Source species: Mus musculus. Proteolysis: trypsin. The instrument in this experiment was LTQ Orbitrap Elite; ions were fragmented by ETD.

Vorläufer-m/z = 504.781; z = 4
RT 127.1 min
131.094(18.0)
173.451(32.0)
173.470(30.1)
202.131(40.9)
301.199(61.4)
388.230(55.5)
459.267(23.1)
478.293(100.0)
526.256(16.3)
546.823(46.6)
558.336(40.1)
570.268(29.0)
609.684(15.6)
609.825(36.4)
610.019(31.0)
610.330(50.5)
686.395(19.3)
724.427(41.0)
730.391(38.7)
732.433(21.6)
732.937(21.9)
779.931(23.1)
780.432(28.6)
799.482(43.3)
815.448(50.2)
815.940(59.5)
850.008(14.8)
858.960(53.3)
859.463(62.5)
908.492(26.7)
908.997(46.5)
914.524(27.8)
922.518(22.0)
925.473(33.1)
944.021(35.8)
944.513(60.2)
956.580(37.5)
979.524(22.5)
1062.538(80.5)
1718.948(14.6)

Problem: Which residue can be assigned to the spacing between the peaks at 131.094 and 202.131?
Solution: The two peaks differ by 71.037; this matches alanine (A), residue mass 71.037.

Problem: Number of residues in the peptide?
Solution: 17 residues.

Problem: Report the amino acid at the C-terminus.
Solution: Lysine (K)

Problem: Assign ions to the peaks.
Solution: 131.094: z1; 202.131: z2; 301.199: z3; 388.230: z4; 459.267: z5; 478.293: z9²⁺; 546.823: z10²⁺; 558.336: z6; 570.268: c4; 609.684: z16³⁺; 609.825: c9²⁺; 610.019: z16³⁺ 13C; 610.330: c9²⁺ 13C; 686.395: z7; 724.427: z13²⁺; 730.391: c11²⁺; 779.931: c12²⁺; 780.432: c12²⁺ 13C; 799.482: z8; 815.448: c13²⁺; 858.960: c14²⁺; 859.463: c14²⁺ 13C; 908.492: c15²⁺; 908.997: c15²⁺ 13C; 925.473: c7; 944.021: c16²⁺; 956.580: z9+H; 1062.538: c8

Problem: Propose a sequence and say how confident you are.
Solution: (ac)-MELHILEHRLQVASVAK
Chance of being right: 0.99
Lower-ranked matches: none close

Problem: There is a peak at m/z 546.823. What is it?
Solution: Ion: z10²⁺. m/z: 546.823. Corresponds to the last 10 residues (HRLQVASVAK), charge 2+.

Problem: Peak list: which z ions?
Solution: z1, z2, z3, z4, z5, z6, z7, z8, z9, z10, z13 and z16.